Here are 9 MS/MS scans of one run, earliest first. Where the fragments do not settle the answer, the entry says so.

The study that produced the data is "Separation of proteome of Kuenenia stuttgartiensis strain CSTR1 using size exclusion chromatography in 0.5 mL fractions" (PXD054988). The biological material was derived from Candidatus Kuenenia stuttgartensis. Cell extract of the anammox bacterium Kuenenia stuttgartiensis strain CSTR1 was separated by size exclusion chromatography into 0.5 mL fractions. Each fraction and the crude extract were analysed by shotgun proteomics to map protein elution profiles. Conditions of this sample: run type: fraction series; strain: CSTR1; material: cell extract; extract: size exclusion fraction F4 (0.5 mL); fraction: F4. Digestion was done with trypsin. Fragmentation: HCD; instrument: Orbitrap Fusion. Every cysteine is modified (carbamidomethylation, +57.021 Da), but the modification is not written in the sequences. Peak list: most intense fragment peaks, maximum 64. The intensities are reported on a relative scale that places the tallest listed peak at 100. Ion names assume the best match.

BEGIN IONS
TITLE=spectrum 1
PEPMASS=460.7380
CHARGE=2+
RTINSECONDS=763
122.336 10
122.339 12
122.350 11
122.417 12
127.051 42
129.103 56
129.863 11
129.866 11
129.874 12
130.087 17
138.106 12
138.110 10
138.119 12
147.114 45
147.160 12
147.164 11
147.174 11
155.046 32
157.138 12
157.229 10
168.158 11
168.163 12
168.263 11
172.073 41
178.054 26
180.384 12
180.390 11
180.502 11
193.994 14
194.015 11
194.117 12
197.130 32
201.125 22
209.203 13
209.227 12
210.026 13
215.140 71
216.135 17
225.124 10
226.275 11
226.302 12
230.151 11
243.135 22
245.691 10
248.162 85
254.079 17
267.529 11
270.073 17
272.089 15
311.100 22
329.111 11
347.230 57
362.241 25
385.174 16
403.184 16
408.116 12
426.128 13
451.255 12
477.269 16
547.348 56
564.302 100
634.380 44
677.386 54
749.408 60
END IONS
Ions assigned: y1 (147.114); y2 (248.162); y3 (347.230); y5 (547.348); y6 (634.380); y7 (749.408); b2 (172.073); y1-H2O (129.103); y1-NH3 (130.087); y2-H2O (230.151); b2-NH3 (155.046); b3-NH3 (270.073); internal DSSI (403.184)
Candidates:
1. GNDSSIVTK [0.99]
Further peaks fit a co-eluting peptide: ELISDSKK, 2+, precursor 460.26. Ions: b2 (243.135); y3 (362.241); y4 (477.269); y5 (564.302); y6 (677.386)

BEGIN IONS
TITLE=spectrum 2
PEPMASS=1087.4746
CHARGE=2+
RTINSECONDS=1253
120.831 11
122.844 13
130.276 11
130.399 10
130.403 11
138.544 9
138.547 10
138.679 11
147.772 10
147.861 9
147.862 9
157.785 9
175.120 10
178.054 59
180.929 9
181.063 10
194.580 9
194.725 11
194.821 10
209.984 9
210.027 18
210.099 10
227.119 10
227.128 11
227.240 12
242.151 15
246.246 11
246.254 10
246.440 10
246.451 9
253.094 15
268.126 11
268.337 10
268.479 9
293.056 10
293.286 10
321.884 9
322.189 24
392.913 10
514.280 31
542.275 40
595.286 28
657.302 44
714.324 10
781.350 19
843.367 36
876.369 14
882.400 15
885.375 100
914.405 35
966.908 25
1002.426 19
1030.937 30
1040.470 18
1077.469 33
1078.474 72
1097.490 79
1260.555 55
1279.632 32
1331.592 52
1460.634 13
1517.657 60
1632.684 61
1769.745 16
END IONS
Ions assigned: y1 (175.120); y2 (322.189); y5 (595.286); y7 (781.350); y8 (882.400); y10 (1040.470); y11 (1097.490); y12 (1260.555); y13 (1331.592); y14 (1460.634); y15 (1517.657); y16 (1632.684); y17 (1769.745); y17^2 (885.375); y18^2 (966.908); y19^2 (1002.426); y20^2 (1030.937); b3 (242.151); b5 (542.275); b6 (657.302); b7 (714.324); b8 (843.367); b9 (914.405); b10 (1077.469); y17-H2O^2 (876.369); a5 (514.280); precursor-H2O^2 (1078.474); internal HD (253.094)
Candidates:
1. IGAYHDGEAYGGTTGESGEFR [0.99]

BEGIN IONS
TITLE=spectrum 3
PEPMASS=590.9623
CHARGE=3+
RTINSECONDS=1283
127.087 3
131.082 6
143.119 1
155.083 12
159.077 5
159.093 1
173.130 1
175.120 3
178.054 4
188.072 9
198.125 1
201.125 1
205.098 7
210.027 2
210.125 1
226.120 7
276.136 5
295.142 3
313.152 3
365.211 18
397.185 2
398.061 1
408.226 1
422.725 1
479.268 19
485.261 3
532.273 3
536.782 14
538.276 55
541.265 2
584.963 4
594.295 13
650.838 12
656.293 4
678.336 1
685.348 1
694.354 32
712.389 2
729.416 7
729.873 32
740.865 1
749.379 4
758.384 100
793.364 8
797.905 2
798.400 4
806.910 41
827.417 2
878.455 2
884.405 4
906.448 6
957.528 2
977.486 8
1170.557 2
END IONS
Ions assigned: y1 (175.120); y6 (729.416); y6^2 (365.211); y7^2 (422.725); y8 (957.528); y8^2 (479.268); y9^2 (536.782); y10^2 (594.295); y11^2 (650.838); y12^2 (694.354); y13^2 (729.873); y14^2 (758.384); y15^2 (806.910); y15^3 (538.276); b2 (159.077); b4 (313.152); y4-NH3 (485.261); y6-NH3 (712.389); y7-NH3 (827.417); y10-NH3 (1170.557); y12-H2O^2 (685.348); y14-H2O^2 (749.379); y15-H2O^2 (797.905); y15-NH3^2 (798.400); b4-H2O (295.142); a2 (131.082); precursor-H2O^3 (584.963); internal PG-CO (127.087); internal PG (155.083); internal SI-CO (173.130); internal SI (201.125); internal PGA (226.120); internal PGASID (541.265)
Candidates:
1. GTPGASIDDIDNLGNRR [0.99]

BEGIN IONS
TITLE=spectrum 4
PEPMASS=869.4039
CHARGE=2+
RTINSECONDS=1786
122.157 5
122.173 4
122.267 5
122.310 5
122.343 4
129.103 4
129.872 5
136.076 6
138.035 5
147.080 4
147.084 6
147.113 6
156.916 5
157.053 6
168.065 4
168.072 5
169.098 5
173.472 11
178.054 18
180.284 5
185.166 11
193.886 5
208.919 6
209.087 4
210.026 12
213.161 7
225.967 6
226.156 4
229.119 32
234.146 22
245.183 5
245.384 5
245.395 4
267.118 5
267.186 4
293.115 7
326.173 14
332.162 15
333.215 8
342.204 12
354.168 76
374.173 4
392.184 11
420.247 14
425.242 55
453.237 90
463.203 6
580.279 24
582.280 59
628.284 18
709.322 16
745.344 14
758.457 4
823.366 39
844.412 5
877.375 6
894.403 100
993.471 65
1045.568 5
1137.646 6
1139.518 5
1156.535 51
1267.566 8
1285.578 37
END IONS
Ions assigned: y1 (147.113); y2 (234.146); y3 (333.215); y4 (420.247); y5 (580.279); y6 (709.322); y7 (823.366); y8 (894.403); y9 (993.471); y10 (1156.535); y11 (1285.578); b3 (354.168); b4 (453.237); b5 (582.280); b6 (745.344); b7 (844.412); y1-H2O (129.103); y8-NH3 (877.375); y10-NH3 (1139.518); y11-H2O (1267.566); a3 (326.173); a4 (425.242); internal LV-CO (185.166); internal LV (213.161); internal VE (229.119); internal EY (293.115); internal ELV (342.204); internal VEY-H2O (374.173); internal VEY (392.184); Y immonium (136.076)
Candidates:
1. [Gln->pyro-Glu]-QELVEYVANECSVSK [0.99]

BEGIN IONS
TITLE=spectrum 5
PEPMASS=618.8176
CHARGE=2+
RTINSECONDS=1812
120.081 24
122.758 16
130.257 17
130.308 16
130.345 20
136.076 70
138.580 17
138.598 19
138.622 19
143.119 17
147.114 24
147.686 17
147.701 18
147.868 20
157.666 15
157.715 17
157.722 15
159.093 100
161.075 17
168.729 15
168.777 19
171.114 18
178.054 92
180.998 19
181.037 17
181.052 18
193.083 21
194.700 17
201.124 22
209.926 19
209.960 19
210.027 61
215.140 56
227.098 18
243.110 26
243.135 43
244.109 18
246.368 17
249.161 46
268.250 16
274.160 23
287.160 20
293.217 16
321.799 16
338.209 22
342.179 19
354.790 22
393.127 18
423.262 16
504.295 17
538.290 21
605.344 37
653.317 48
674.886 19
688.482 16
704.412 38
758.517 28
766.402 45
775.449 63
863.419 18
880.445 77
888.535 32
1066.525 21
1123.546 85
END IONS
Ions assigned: y1 (147.114); y3 (423.262); y4 (538.290); y5 (653.317); y6 (766.402); y7 (880.445); y8 (1066.525); y9 (1123.546); b2 (171.114); y7-NH3 (863.419); a2 (143.119); Y immonium (136.076); W immonium (159.093)
Candidates:
1. IGWNLDDYIK [0.99]

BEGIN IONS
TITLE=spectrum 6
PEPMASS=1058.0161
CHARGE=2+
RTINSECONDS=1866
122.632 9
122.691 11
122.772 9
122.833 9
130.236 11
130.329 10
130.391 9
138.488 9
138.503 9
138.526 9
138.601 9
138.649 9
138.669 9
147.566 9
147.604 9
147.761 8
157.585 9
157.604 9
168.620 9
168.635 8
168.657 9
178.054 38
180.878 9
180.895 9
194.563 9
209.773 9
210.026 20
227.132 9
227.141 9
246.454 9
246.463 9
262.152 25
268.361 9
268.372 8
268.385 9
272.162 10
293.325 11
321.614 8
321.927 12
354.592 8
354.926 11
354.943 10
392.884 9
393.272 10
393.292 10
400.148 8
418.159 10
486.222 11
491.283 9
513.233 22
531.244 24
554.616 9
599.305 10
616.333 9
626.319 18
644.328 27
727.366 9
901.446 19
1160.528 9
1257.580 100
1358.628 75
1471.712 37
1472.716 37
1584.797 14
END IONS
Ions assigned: y2 (262.152); y7 (901.446); y10 (1160.528); y11 (1257.580); y12 (1358.628); y13 (1471.712); y14 (1584.797); b5 (418.159); b6 (531.244); b7 (644.328); b5-H2O (400.148); b6-H2O (513.233); b7-H2O (626.319); a7 (616.333); internal SAL (272.162); y13 13C (1472.716)
Candidates:
1. GSDSALLITPGSDYLFTDSR [0.90]

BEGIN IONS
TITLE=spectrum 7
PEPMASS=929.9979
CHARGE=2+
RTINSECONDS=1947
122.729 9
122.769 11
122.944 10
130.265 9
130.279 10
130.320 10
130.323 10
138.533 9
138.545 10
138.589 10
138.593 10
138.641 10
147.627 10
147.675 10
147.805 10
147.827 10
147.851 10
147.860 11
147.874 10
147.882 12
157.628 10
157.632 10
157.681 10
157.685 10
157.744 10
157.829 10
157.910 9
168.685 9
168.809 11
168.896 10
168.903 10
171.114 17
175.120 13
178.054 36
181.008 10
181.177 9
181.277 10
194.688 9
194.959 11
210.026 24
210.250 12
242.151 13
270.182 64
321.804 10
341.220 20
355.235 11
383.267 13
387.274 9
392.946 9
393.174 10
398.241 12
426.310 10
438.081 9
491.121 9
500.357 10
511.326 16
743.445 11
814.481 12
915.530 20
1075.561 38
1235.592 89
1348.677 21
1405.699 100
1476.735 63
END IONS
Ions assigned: y1 (175.120); y3 (387.274); y4 (500.357); y6 (743.445); y7 (814.481); y8 (915.530); y9 (1075.561); y10 (1235.592); y11 (1348.677); y12 (1405.699); y13 (1476.735); b2 (171.114); b3 (270.182); b4 (383.267); b6 (511.326); internal IAG (242.151); internal VIAG (341.220); internal IAGL (355.235)
Candidates:
1. GIVIAGLCCTANELLVR [0.99]

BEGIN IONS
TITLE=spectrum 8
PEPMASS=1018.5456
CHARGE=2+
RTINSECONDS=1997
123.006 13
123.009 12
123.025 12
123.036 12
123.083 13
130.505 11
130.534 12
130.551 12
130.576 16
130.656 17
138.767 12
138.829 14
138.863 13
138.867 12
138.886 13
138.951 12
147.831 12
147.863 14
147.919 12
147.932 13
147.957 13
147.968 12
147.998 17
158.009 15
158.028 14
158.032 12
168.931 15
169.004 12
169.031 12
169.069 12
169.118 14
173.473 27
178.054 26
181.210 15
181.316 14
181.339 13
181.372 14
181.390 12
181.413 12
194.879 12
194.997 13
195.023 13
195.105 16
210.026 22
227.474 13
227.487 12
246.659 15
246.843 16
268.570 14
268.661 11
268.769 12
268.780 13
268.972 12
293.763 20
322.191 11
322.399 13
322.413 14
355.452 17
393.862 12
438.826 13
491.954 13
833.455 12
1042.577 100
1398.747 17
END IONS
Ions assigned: y10 (1042.577); y13 (1398.747); y16^2 (833.455)
Candidates:
1. GIEAPGINEIPGMADAIVLR [0.60]

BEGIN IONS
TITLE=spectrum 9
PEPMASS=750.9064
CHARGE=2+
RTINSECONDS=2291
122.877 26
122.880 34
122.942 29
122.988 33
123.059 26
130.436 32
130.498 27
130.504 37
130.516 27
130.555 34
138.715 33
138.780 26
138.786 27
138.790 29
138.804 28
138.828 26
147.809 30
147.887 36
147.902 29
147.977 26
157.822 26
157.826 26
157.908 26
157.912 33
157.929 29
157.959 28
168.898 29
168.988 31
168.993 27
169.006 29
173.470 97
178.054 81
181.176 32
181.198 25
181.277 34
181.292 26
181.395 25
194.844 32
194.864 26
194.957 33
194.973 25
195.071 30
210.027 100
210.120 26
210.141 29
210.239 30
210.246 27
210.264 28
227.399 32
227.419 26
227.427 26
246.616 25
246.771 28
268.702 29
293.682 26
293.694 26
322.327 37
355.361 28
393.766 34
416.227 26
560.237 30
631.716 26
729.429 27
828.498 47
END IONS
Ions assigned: y4 (416.227); y7 (729.429); y8 (828.498); b5 (560.237)
Candidates:
1. [Gln->pyro-Glu]-QVGEYIVSLLPGSR [0.90]